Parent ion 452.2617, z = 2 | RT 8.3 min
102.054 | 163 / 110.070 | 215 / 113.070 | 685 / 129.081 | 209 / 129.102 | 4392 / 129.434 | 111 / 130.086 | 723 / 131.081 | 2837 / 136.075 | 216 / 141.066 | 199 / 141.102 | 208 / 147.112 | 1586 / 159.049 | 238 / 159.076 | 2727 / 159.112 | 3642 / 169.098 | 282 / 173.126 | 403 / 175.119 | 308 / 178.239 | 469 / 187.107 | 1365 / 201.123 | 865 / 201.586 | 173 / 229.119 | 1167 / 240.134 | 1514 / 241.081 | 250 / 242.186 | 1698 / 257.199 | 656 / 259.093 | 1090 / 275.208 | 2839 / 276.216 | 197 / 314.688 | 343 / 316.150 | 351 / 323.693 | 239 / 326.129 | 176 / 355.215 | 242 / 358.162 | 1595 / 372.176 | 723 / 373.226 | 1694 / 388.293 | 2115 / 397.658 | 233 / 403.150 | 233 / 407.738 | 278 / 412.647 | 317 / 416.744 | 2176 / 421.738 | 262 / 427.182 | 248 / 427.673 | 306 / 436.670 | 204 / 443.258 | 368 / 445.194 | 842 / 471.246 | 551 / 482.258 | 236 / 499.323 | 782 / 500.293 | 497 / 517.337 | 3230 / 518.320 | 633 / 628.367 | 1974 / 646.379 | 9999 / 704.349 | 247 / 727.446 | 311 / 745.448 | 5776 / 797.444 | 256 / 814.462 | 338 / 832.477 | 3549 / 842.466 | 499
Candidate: ASVEELKK - secure
Modifications: none
Molecular formula: C39H70N10O14
Monoisotopic mass: 902.5073 Da
Cleavages seen: 7 of 7
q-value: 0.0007
Measured neutral mass: 902.509 Da
Labelled peaks: 646.379 [y_5], 745.448 [y_6], 129.102 [y_1-H2O], 159.112 [internal SV-CO], 832.477 [y_7], 517.337 [y_4], 275.208 [y_2], 131.081 [a_2], 159.076 [b_2], 416.744 [y_7^2], 388.293 [y_3], 628.367 [y_5-H2O], 242.186 [internal LK], 373.226 [y_6^2], 358.162 [internal VEE], 147.112 [y_1], 240.134 [b_3-H2O], 187.107 [internal SV], 229.119 [internal VE], 259.093 [internal EE], 201.123 [internal VE-CO], 445.194 [internal SVEE], 499.323 [y_4-H2O], 130.086 [y_1-NH3], 372.176 [internal EEL], 257.199 [y_2-H2O], 471.246 [internal VEEL], 443.258 [precursor-H2O^2], 316.150 [internal SVE], 314.688 [y_5-H2O^2], 814.462 [y_7-H2O], 727.446 [y_6-H2O], 169.098 [internal SV-H2O], 407.738 [y_7-H2O^2], 241.081 [internal EE-H2O], 323.693 [y_5^2], 141.066 [b_2-H2O], 102.054 [imm(E)]

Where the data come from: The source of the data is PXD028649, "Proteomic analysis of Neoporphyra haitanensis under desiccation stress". The sample derives from Pyropia haitanensis. The study asks how the intertidal red alga Neoporphyra haitanensis responds at the protein level to desiccation and rehydration cycling. Thalli were air-dried to set relative water contents and then rehydrated. These runs compare fully hydrated thalli with thalli dried to 5% relative water content, using label-free proteomics. Sample details: material: thalli; treatment: desiccation to 5% relative water content. The protease here was trypsin. The mass spectrometer used was Orbitrap Fusion Lumos, with HCD as the fragmentation method.